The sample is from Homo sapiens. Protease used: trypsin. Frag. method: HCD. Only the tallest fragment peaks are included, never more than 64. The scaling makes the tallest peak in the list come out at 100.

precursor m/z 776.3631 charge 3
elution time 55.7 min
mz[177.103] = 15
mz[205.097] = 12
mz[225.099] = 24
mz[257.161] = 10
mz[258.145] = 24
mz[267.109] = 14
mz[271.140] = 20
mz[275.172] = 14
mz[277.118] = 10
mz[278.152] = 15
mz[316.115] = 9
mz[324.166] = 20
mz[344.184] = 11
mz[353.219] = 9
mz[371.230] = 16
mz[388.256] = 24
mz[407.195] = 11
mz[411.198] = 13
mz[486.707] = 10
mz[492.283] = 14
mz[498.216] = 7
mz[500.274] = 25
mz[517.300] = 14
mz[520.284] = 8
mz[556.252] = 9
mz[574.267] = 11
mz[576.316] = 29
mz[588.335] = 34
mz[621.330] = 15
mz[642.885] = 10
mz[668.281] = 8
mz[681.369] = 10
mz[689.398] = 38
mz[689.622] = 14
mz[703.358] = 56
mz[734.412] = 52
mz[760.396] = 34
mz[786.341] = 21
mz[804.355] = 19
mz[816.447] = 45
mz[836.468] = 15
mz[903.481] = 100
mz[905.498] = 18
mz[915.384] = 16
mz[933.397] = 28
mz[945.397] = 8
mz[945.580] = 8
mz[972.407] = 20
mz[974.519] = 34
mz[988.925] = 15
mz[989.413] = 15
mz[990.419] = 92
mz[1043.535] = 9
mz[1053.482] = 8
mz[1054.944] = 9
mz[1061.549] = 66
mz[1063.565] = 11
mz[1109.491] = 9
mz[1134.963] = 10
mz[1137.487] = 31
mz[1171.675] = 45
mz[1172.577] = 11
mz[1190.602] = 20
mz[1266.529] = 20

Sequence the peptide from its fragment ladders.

Since the precursor at m/z 776.3631 has charge 3+, its neutral mass is 2326.067 Da.

The y series goes from the C-terminus, and its starting value is water plus a proton (19.018):
y2 275.172: +256.154 = a gap, perhaps K + Q
y3 388.256: +113.084 = L/I
y4 517.300: +129.044 = E
y5 588.335: +71.035 = A
y6 703.358: +115.023 = D
y7 816.447: +113.089 = L/I
y8 903.481: +87.034 = S
y9 974.519: +71.038 = A
y10 1061.549: +87.030 = S
y11 1190.602: +129.053 = E
From the last y ion to the intact peptide (MH+): 1136.47 = an open gap

b ions in order from the N-terminus, measured from a proton (1.007):
b2 225.099: +224.092 = a gap, perhaps H + S
b3 324.166: +99.067 = V
b4 411.198: +87.032 = S
b5 574.267: +163.069 = Y
b7 804.355: +230.088 = a gap, perhaps E + T
b8 933.397: +129.042 = E
b9 990.419: +57.022 = G
b10 1137.487: +147.068 = F
b11 1266.529: +129.042 = E

Sequence with mass gaps: [224.092]VSY[230.088]EGFESASLDAEL[256.154]. Any L could be I.

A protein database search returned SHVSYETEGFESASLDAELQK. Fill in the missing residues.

224.092: SH, 224.091 by calculation
230.088: ET, 230.090 by calculation
256.154: QK, 256.154 by calculation
Total: 2326.060 Da calculated, 2326.067 Da from the precursor.

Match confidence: confident, 99%
Identified fragments:
internal-GF-CO	177.103
internal-GF	205.097
b(2)	225.099
y(2)-H2O	257.161
y(2)-NH3	258.145
y(2)	275.172
internal-FE	277.118
internal-DAE	316.115
b(3)	324.166
y(3)-NH3	371.230
y(3)	388.256
b(4)	411.198
b(9)-H2O²⁺	486.707
y(4)-NH3	500.274
y(4)	517.300
b(5)-H2O	556.252
b(5)	574.267
y(5)	588.335
b(12)-H2O²⁺	668.281
y(6)	703.358
b(7)-H2O	786.341
b(7)	804.355
y(7)	816.447
y(8)	903.481
b(8)-H2O	915.384
b(8)	933.397
b(9)-H2O	972.407
y(9)	974.519
b(9)	990.419
y(10)-H2O	1043.535
y(10)	1061.549
a(10)	1109.491
b(10)	1137.487
y(11)-H2O	1172.577
y(11)	1190.602
b(11)	1266.529